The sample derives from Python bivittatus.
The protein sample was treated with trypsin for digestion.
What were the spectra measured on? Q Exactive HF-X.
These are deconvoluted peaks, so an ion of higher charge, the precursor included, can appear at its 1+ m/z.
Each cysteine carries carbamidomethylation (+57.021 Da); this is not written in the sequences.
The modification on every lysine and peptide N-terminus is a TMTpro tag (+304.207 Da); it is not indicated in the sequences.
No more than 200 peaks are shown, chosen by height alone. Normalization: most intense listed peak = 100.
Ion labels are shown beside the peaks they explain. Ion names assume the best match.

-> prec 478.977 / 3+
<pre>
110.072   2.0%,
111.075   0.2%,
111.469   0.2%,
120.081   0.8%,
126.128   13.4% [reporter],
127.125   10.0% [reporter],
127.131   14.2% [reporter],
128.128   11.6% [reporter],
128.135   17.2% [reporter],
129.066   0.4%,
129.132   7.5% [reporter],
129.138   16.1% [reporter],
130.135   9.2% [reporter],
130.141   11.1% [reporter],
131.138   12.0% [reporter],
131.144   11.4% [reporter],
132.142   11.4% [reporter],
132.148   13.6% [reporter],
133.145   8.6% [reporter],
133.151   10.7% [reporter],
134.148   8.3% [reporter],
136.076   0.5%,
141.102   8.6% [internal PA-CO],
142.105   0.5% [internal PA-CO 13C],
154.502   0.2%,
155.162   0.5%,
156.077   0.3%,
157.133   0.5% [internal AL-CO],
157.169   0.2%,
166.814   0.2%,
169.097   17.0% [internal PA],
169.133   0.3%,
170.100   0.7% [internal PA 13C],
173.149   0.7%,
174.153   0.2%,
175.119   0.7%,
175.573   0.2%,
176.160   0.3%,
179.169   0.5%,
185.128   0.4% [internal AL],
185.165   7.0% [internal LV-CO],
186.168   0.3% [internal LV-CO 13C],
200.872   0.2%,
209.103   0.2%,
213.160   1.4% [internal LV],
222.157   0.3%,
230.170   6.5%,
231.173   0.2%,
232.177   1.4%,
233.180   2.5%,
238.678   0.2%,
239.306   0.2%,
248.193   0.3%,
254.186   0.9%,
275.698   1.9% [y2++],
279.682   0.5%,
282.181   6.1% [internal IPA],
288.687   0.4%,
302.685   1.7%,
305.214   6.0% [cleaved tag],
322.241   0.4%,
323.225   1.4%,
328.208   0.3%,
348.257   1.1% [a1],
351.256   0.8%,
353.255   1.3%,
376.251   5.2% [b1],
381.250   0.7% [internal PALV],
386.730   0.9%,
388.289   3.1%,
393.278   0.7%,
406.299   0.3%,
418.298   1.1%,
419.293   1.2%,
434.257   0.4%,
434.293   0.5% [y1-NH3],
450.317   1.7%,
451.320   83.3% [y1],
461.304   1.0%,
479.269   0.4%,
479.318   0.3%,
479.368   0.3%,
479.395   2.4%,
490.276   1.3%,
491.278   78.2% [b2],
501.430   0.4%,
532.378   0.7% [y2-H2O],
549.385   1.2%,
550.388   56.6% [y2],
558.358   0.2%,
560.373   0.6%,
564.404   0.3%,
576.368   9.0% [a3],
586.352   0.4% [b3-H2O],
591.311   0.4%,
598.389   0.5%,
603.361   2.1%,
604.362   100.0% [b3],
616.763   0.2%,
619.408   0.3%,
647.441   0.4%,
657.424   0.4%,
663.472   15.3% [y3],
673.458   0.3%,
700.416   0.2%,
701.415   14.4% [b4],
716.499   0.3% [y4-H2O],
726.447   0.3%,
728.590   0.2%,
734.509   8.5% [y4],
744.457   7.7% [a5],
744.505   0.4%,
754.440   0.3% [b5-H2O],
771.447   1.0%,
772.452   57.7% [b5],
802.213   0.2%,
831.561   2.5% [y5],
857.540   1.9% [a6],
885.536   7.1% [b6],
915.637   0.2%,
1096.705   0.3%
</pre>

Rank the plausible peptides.
#1 ADIPALVK [confident]

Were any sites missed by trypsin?
None present.

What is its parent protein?
Hydroxyacid-oxoacid transhydrogenase, mitochondrial (ADHFE1, A0A9F2KVH1), residues 427 to 434.

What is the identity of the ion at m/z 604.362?
At m/z 604.362 the ion is b3, which denotes the first 3 residues (ADI), charge 1+.

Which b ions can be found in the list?
b1, b2, b3, b4, b5 and b6.